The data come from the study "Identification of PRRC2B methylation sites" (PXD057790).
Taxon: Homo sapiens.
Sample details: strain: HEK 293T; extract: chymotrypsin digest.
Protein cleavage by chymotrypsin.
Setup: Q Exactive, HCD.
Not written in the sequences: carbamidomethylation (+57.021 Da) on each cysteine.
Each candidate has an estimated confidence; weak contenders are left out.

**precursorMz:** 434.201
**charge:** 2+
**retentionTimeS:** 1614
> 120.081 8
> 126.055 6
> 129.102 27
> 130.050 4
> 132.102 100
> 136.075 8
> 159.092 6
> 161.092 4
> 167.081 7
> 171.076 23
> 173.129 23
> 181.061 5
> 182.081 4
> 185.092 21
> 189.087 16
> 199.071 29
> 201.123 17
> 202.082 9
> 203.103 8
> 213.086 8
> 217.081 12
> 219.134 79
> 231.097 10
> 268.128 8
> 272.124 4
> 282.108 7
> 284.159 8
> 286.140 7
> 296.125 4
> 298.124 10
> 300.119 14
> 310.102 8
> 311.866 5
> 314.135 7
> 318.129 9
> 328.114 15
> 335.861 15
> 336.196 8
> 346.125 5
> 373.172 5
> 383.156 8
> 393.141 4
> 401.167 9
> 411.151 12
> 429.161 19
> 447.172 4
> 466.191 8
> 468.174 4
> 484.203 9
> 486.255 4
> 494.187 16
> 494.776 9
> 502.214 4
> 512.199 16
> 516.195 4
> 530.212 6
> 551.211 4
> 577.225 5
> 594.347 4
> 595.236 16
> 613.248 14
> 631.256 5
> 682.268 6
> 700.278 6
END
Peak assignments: y1 at 132.102 | y2 at 219.134 | b2 at 217.081 | b3 at 346.125 | b4 at 447.172 | y2-H2O at 201.123 | b2-H2O at 199.071 | b3-H2O at 328.114 | b4-H2O at 429.161 | b5-H2O at 530.212 | b6-H2O at 631.256 | a2 at 189.087 | a3 at 318.129 | int. TT-H2O at 185.092 | int. TT at 203.103 | int. ET-H2O at 213.086 | int. ET at 231.097
Putative peptide: ESETTTSL
Match probability: 98%
Modifications: none | Bonds covered: 5 of 7 | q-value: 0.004 | From protein: Single-stranded DNA-binding protein, mitochondrial (SSBP1, Q04837) | Species: Homo sapiens | Peptide ends: one end was not made by the enzyme | Residues whose order the peaks leave open: E1-S2